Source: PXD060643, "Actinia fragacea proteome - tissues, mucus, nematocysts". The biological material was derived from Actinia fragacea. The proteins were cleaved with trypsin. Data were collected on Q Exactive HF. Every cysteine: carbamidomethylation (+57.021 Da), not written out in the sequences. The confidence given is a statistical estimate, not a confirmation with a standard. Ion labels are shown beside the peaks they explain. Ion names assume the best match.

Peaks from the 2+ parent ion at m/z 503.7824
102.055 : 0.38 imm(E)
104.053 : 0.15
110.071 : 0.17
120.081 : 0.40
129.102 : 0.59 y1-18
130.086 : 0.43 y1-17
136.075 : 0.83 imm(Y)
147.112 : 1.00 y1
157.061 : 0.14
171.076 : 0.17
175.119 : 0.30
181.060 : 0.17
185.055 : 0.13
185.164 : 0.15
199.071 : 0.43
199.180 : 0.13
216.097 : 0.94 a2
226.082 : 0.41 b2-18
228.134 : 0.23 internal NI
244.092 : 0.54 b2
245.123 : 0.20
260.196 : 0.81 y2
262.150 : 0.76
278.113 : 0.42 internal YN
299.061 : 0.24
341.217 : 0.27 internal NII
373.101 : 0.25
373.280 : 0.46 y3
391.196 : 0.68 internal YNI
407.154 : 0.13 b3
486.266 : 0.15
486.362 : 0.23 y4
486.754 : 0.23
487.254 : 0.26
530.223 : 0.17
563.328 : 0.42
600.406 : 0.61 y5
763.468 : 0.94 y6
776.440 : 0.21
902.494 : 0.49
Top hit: NEYNIIIK
Reliability: 0.99
Theoretical neutral mass: 1005.5495 Da
Intensity explained: 63%
Cleavages seen: 6 of 7
Precursor neutral mass: 1005.550 Da
Order not shown by the fragments: N1-E2